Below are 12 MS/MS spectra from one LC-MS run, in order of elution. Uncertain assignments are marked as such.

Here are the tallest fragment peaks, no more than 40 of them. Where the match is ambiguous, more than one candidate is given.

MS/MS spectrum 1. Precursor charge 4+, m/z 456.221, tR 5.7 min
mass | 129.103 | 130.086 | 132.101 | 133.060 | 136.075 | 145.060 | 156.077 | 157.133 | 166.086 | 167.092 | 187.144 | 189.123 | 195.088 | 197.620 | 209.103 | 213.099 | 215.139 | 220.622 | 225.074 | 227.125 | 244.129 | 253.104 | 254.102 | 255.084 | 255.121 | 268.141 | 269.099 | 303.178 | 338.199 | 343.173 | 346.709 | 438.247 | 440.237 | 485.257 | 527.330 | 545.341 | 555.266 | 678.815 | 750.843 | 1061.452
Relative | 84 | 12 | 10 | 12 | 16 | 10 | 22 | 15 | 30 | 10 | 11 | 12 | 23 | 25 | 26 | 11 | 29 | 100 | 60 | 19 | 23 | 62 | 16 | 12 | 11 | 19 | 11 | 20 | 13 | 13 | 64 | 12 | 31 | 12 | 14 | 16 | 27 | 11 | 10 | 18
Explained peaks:
y1 156.077
a2 157.133
y2-H2O 195.088
y2 213.099
y4(2+) 220.622
internal ADR 343.173
y4 440.237
y5 555.266
y13(2+) 678.815
y15(2+) 750.843
Peptide: IAHGSGSADRDTVDARGH
Reliability: probable
Alternatives: nothing close
Intensity explained: 28% | Order not shown by the fragments: I1-H3, G4-S5, G6-V13, A15-R16

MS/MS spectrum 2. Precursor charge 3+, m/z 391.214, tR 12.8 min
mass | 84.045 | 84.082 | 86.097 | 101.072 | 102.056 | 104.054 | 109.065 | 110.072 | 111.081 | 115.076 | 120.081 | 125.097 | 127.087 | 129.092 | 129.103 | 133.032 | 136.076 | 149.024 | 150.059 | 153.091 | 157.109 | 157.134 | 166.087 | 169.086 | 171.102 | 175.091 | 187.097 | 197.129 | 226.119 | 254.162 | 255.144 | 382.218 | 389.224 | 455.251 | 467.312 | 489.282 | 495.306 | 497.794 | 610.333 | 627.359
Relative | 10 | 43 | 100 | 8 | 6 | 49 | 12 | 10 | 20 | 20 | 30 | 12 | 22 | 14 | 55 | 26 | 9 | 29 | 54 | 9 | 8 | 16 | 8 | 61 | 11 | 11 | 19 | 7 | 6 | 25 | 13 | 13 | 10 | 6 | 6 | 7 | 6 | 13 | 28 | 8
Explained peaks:
immonium Q-NH3 84.045
immonium K-NH3 84.082
immonium L/I 86.097
immonium Q 101.072
immonium M 104.054
y1 150.059
b2 254.162
b3 382.218
b7-H2O(2+) 389.224
b8(2+) 455.251
a4 467.312
b4 495.306
b5 610.333
Peptide: RPQIDKGNIM
Reliability: confident
Alternatives: nothing close
Intensity explained: 44% | Order not shown by the fragments: R1-P2, K6-N8

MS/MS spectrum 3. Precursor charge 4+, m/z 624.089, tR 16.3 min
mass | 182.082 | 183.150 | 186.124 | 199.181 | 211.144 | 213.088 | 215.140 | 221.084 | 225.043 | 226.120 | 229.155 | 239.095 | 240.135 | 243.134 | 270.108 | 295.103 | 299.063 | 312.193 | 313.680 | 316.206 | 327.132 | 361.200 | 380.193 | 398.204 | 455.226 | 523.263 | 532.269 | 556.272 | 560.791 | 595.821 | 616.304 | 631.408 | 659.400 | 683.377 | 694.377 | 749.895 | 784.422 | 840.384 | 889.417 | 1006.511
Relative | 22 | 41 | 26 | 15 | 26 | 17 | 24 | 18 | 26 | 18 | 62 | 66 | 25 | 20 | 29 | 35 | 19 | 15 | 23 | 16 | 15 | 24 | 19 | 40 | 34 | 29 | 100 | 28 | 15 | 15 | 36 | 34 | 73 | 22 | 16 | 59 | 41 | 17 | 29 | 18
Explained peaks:
y2-H2O 211.144
y2 229.155
internal GPD 270.108
internal PLT 312.193
y6(2+) 313.680
internal GPDG 327.132
internal PDGK 398.204
a6 631.408
b6 659.400
y7 683.377
b14(2+) 749.895
y8 784.422
Peptide: FRKAGVPQKDAN(+0.98)GQPLTGPDGKPL at M+1
Reliability: likely
Alternatives: nothing close

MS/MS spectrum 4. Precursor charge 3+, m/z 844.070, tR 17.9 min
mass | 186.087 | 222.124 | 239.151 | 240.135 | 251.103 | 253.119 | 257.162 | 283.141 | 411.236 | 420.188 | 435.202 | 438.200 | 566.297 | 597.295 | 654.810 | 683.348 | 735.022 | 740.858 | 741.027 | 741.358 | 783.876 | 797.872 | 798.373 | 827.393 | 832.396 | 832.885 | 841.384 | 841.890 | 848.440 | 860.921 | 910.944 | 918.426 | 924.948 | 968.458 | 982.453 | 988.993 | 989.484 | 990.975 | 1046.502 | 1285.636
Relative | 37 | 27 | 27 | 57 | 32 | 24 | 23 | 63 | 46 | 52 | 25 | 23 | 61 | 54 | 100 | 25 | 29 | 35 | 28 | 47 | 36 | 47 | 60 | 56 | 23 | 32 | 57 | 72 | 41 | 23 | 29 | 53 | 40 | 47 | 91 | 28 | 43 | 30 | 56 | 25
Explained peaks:
internal AN 186.087
a2 251.103
y2 253.119
internal QK 257.162
internal PGQ 283.141
internal PGQK 411.236
y4-H2O 420.188
b3 435.202
y4 438.200
y5 566.297
b10(2+) 597.295
b11(2+) 654.810
b13(2+) 740.858
b13(2+) iso1 741.358
b14(2+) 797.872
b14(2+) iso1 798.373
b15-H2O(2+) 832.396
b15-NH3(2+) 832.885
b15(2+) 841.384
b15(2+) iso1 841.890
y8 848.440
y16(2+) 860.921
b17(2+) 918.426
y18(2+) 924.948
b18(2+) 982.453
b19(2+) 1046.502
Peptide: DYRFVGARNNDTANSPGQKQGSF at M+1
Reliability: confident
Alternatives: nothing close
Intensity explained: 71% | Order not shown by the fragments: D1-R3, F4-V5, G6-A7, R8-N10, T12-A13, P16-G17, Q20-G21, S22-F23

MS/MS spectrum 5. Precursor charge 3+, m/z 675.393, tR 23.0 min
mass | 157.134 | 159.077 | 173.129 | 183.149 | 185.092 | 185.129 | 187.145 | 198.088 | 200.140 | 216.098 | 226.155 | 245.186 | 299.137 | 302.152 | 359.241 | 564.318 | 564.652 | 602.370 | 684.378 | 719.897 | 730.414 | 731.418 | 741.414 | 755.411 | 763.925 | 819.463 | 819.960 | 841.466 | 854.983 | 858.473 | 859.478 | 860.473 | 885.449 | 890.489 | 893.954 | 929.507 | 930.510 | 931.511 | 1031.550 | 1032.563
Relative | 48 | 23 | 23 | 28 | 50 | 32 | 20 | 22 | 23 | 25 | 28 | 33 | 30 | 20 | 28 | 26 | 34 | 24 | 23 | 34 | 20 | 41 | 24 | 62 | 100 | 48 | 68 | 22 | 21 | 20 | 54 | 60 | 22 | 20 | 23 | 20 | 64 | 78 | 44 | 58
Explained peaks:
a2 187.145
y2 245.186
b12(2+) 684.378
b13(2+) 719.897
b14(2+) 755.411
b15(2+) 819.463
b15(2+) iso1 819.960
b16(2+) 854.983
b8 885.449
Peptide: TLRQEAADRNVIAAKAALL
Reliability: probable
Alternatives: nothing close
Intensity explained: 23% | Order not shown by the fragments: T1-D8, R9-I12

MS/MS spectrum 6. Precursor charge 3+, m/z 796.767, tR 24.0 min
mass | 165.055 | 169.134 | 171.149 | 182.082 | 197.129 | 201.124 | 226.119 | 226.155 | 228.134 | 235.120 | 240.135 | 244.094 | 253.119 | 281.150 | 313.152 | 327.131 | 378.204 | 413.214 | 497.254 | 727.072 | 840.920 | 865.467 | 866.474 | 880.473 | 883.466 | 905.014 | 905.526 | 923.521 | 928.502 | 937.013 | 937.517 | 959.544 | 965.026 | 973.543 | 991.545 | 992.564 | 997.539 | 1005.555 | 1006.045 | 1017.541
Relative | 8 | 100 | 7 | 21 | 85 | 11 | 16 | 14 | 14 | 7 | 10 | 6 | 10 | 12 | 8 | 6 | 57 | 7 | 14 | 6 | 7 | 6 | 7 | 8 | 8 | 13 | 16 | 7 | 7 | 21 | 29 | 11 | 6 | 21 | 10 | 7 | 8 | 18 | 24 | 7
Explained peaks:
y1 182.082
y2 281.150
b3-NH3 313.152
y3 378.204
b4-CH4SO 413.214
y4-H2O 497.254
b16(2+) 880.473
b17-NH3(2+) 928.502
b17(2+) 937.013
b17(2+) iso1 937.517
b18(2+) 1005.555
Peptide: SNKM(+15.99)DKTVVVAVERSVIHPVY at M+1
Reliability: probable
Alternatives: nothing close
Intensity explained: 31% | Order not shown by the fragments: S1-V16

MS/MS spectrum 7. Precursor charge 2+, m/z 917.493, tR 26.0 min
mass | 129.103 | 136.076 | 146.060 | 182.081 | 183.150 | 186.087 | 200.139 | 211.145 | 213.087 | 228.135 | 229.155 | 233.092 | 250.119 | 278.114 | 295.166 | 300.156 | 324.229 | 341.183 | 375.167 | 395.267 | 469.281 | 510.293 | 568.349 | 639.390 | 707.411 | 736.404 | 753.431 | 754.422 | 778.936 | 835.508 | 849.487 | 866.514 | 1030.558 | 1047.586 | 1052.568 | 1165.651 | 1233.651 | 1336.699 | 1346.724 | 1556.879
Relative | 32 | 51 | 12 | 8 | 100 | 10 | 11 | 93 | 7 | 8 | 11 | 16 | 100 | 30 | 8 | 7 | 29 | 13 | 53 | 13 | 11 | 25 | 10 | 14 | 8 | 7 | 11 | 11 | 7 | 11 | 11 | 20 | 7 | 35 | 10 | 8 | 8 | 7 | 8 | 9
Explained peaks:
immonium Y 136.076
y1 182.081
internal PI-CO 183.150
internal AN 186.087
internal NL-CO 200.139
internal PI 211.145
internal DP 213.087
internal NL 228.135
a2 250.119
b2 278.114
y2 295.166
internal IAD 300.156
internal PII 324.229
internal PDK 341.183
b3 375.167
internal PIIA 395.267
internal PDKK 469.281
internal PIIAD 510.293
internal PDKKV 568.349
y6 707.411
y14(2+) 778.936
y7 835.508
y9-NH3 1030.558
y9 1047.586
y11 1233.651
y12 1346.724
y14 1556.879
Peptide: NYPIIADPDKKVANLY
Reliability: confident
Alternatives: nothing close
Intensity explained: 80% | Order not shown by the fragments: N1-Y2, A6-D7, P8-D9, K11-N14

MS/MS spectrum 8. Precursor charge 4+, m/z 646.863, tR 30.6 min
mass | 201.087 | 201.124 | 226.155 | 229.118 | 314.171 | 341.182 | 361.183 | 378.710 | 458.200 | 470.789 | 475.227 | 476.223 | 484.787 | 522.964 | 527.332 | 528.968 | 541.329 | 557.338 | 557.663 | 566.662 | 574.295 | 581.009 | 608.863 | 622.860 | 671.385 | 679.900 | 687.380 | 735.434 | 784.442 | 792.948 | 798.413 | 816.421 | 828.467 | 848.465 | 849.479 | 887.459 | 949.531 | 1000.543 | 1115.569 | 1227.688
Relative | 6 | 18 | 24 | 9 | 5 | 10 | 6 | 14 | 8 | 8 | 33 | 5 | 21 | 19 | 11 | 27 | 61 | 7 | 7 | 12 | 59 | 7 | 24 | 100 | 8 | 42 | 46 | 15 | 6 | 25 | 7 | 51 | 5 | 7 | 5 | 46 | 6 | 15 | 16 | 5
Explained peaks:
internal AE 201.087
internal DL-CO 201.124
internal PK 226.155
internal DL 229.118
internal LAE 314.171
internal PKD 341.182
y3 361.183
b6(2+) 378.710
y4-NH3 458.200
y4 475.227
b8(2+) 484.787
b13(3+) 528.968
b9(2+) 541.329
b14(3+) 566.662
y5 574.295
b10(2+) 622.860
b11(2+) 671.385
y6 687.380
b12(2+) 735.434
b13-NH3(2+) 784.442
b13(2+) 792.948
y7-H2O 798.413
y7 816.421
y8 887.459
b16(2+) 949.531
y9 1000.543
y10 1115.569
b10-NH3 1227.688
Peptide: SNRRIEIVLYPKDLAEIVNADR
Reliability: confident
Alternatives: nothing close
Intensity explained: 82% | Order not shown by the fragments: S1-E6, I7-V8, A20-R22

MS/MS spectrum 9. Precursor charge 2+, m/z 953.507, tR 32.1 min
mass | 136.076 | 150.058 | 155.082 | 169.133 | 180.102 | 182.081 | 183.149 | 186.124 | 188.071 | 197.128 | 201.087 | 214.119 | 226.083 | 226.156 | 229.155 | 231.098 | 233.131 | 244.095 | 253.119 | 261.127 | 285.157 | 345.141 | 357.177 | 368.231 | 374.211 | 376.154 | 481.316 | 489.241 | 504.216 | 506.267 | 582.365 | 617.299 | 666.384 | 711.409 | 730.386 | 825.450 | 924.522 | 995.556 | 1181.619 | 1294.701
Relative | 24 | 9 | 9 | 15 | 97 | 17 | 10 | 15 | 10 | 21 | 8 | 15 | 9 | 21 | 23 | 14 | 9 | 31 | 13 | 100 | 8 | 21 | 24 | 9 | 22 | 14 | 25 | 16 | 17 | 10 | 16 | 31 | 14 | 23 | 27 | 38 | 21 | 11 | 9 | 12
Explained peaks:
immonium Y 136.076
y1 182.081
b2-CH4SO 197.128
a2 233.131
y2 253.119
b2 261.127
internal NVA 285.157
internal TEN 345.141
internal IDQ 357.177
internal PKAA 368.231
b3 374.211
internal M(+15.99)ID 376.154
internal PKAAL 481.316
b4 489.241
internal M(+15.99)IDQ 504.216
internal PKAALT 582.365
b5 617.299
b6-CH4SO 666.384
b6 730.386
b12-NH3 1294.701
Peptide: IM(+15.99)IDQLPKAALTENVAY
Reliability: probable
Alternatives: nothing close
Intensity explained: 52% | Order not shown by the fragments: I1-M2, P7-V15

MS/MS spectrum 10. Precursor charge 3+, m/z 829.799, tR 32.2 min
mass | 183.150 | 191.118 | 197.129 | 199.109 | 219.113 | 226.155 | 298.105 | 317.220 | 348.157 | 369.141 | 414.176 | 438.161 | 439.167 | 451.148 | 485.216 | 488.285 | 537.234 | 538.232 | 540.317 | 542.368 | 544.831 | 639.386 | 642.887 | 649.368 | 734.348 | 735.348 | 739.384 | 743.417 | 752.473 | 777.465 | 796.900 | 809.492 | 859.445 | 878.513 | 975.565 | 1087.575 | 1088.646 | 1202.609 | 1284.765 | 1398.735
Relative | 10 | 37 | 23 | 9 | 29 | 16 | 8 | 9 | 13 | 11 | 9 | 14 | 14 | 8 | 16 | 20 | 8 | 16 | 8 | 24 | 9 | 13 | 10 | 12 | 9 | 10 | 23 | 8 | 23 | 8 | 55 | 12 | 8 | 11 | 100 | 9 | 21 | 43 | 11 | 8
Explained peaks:
internal PV 197.129
internal PT 199.109
y3(2+) 219.113
internal GYDD 451.148
y8(2+) 488.285
b6 540.317
y9(2+) 544.831
b7 639.386
y11(2+) 642.887
y5 649.368
b8 752.473
y6 777.465
b9 809.492
y15-NH3(2+) 859.445
y7 878.513
y8 975.565
b11 1087.575
y9 1088.646
b12 1202.609
y11 1284.765
b14 1398.735
Peptide: KGPTGVVIGYDDPVLPTKVLRDF at M+1
Reliability: confident
Alternatives: nothing close
Intensity explained: 56% | Order not shown by the fragments: K1-V6, Y10-D11, P13-V14, V19-L20, R21-F23

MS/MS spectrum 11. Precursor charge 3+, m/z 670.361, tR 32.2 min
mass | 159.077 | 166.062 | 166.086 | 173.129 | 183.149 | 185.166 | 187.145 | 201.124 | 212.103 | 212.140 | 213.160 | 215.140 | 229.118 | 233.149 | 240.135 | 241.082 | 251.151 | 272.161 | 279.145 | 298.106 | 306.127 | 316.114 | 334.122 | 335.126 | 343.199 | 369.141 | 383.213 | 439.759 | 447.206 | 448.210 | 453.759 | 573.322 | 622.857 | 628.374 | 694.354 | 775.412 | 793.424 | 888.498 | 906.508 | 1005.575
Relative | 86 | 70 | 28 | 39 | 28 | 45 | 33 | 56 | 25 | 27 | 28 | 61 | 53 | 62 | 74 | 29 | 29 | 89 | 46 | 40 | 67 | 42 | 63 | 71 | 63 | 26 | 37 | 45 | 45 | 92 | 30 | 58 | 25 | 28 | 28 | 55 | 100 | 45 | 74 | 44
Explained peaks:
internal GT 159.077
b1 166.062
internal TV-CO 173.129
internal VL-CO 185.166
internal TV 201.124
internal VL 213.160
y2-H2O 215.140
internal VE 229.118
y2 233.149
a2 251.151
y3-H2O 272.161
b2 279.145
internal EEG-H2O 298.106
internal EEG 316.114
y4-H2O 343.199
b8(2+) 453.759
b11-H2O(2+) 573.322
b12-H2O(2+) 622.857
b6 694.354
b7-H2O 775.412
b7 793.424
b8-H2O 888.498
b8 906.508
b9 1005.575
Peptide: (+27.99)-HLKEGTVLVGTVEEGAAGTL
Reliability: possible
Alternatives: nothing close

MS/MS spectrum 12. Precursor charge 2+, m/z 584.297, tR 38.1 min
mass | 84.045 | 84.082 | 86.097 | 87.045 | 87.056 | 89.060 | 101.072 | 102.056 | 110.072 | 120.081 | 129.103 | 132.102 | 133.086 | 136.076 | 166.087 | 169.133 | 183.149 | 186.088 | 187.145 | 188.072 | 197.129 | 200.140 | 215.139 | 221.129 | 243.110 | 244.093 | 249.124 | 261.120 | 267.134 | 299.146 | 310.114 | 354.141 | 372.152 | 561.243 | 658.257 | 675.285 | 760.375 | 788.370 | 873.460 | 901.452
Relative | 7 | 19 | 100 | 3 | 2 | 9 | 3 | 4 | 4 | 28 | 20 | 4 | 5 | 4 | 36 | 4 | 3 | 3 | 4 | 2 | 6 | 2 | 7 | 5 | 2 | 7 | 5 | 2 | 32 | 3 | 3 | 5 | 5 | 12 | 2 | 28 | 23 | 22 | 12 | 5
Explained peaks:
immonium L/I 86.097
immonium N 87.056
immonium F 120.081
y1 166.087
internal IT-CO 187.145
internal IT-H2O 197.129
internal IT 215.139
y2-H2O 249.124
y2 267.134
b2 299.146
b4 561.243
b5-NH3 658.257
b5 675.285
a6 760.375
b6 788.370
a7 873.460
b7 901.452
Peptide: (+27.99)-NRFDNLITF
Reliability: probable
Alternatives: nothing close
Intensity explained: 72% | Order not shown by the fragments: N1-R2, F3-D4

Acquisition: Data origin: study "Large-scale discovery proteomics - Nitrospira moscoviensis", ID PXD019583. Sample organism: Nitrospira moscoviensis. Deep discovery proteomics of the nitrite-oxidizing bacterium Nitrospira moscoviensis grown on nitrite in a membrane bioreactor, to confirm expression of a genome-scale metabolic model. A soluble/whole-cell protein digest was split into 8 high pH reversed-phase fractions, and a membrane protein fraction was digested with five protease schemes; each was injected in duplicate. The sample: strain: M-1; genome: NZ_CP011801.1; material: cells; medium: NOB mineral salts medium with nitrite; setting: membrane bioreactor, steady state; extract: membrane protein fraction (DDM solubilised). Proteolytic enzyme: chymotrypsin. The instrument was Q Exactive.